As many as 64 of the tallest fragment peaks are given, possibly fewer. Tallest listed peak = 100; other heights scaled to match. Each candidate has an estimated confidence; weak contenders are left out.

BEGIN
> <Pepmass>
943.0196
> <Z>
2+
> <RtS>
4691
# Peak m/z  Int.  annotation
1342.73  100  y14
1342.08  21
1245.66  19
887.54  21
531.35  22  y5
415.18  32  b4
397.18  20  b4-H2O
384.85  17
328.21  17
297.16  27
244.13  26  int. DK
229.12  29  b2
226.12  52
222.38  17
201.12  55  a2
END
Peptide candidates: {"EVADKPASTVGEVASILAK": "60%"}
Measured neutral mass: 1884.025 Da

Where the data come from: Sample organism: Streptococcus pneumoniae TIGR4. Recorded for this sample: strain: TIGR4; material: purified 70S ribosome; extract: in-gel trypsin digest, three gel slices. The protein sample was treated with trypsin for digestion. Instrument used: Q Exactive HF.